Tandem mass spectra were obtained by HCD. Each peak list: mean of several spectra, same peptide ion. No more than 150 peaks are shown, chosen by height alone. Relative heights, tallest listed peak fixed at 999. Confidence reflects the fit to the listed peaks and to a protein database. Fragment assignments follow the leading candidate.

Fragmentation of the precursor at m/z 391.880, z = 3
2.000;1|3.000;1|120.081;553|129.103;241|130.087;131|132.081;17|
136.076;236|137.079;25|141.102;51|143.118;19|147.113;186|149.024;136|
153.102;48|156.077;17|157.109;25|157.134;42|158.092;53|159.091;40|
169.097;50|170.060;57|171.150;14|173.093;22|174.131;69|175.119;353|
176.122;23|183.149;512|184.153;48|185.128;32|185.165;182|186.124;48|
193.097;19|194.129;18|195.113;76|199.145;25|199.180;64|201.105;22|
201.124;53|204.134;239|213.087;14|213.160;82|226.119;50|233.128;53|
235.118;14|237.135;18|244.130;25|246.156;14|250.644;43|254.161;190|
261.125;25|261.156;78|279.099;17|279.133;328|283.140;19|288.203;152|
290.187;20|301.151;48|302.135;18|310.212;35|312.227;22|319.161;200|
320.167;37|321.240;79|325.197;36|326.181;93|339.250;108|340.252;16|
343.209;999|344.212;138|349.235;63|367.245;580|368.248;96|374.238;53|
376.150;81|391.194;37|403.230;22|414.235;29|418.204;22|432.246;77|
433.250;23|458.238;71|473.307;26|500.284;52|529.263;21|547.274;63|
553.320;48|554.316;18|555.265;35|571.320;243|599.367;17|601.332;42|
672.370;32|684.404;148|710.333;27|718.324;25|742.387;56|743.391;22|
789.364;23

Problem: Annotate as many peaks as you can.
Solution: y1-H2O (129.103); y1-NH3 (130.087); imm Y (136.076); imm Y 13C (137.079); y1 (147.113); b3-H2O^2 (175.119); y2-H2O (186.124); y2 (204.134); b2-NH3 (237.135); b2 (254.161); y3-H2O (301.151); y3-NH3 (302.135); y3 (319.161); y3 13C (320.167); a3 (339.250); a3 13C (340.252); b3-H2O (349.235); b3 (367.245); b3 13C (368.248); internal PYD (376.150); y4-H2O (414.235); y4 (432.246); y4 13C (433.250); y5-H2O (529.263); y5 (547.274); y6 (710.333); b6 (742.387); b6 13C (743.391)

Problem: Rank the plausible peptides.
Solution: RPIPYDLN[Deamidated]GK, probability 0.99

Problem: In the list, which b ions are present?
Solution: b2, b3 and b6.

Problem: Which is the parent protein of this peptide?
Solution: L(+)-tartrate dehydratase subunit beta (ttdB, P0AC35), residues 45 to 54.

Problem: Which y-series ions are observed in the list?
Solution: y1, y2, y3, y4, y5 and y6.